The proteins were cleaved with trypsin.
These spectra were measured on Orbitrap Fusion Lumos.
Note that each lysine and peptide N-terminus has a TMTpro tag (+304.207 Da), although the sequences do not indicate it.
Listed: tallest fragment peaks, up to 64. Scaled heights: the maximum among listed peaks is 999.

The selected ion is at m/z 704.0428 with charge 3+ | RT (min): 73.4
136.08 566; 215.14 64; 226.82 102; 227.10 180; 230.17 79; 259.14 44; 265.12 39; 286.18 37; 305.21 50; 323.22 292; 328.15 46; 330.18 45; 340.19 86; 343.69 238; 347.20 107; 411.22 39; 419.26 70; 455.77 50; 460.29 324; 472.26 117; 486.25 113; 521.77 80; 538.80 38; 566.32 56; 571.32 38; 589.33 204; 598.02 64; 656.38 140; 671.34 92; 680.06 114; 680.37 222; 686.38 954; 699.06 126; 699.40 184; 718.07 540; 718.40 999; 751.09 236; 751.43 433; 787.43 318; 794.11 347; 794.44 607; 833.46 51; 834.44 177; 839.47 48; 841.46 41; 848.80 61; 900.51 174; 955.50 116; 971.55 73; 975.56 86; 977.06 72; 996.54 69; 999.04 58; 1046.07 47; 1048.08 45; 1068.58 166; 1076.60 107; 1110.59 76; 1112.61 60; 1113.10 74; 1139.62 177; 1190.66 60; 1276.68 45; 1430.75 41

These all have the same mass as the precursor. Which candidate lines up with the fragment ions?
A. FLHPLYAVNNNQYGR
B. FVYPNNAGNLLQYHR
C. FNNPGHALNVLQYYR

C. Totals of matched b and y ions: 1 for A, 2 for B and 11 for C.

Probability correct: 0.98
Ion assignments:
136.08	immonium Y
305.21	whole tag
486.25	b6++
521.77	b7++
566.32	b2
680.37	b3
834.44	b5
841.46	y6
955.50	y7
1068.58	y8
1139.62	y9
1276.68	y10
1430.75	y12